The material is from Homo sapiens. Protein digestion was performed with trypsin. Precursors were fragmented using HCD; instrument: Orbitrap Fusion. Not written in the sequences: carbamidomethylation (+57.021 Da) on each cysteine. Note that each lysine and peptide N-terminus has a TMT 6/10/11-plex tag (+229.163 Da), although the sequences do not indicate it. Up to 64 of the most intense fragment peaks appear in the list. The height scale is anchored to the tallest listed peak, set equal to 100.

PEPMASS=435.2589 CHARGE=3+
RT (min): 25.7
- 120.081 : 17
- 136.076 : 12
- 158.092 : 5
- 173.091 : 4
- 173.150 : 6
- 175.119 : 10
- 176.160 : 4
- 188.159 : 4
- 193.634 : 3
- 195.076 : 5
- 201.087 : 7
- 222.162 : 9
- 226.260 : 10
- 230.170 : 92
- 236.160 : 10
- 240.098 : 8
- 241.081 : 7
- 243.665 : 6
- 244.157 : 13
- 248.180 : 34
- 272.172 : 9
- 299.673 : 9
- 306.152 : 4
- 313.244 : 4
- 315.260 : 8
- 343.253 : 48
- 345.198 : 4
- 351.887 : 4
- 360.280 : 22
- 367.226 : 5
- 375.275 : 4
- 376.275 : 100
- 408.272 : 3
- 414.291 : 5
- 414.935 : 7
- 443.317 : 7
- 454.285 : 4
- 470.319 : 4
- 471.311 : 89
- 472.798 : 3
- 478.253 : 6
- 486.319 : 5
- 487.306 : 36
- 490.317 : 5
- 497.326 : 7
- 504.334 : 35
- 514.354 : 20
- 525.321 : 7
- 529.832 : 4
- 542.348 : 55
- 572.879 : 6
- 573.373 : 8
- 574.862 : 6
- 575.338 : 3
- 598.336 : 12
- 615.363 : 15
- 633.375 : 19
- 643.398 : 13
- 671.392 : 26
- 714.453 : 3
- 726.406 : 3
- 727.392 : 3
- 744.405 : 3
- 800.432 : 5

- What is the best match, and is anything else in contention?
  LQAEEQK
Conf.: high, 98%

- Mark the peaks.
  - internal-AE-28, 173.091
- internal-AE, 201.087
- whole tag, 230.170
- y2-17^2, 244.157
- a1, 315.260
- b1, 343.253
- y1, 376.275
- a2, 443.317
- b2-17, 454.285
- b2, 471.311
- y2-18, 486.319
- y2-17, 487.306
- y2, 504.334
- a3, 514.354
- b3-17, 525.321
- b3, 542.348
- y3-18, 615.363
- y3, 633.375
- a4, 643.398
- b4, 671.392
- y4-18, 744.405
- b5, 800.432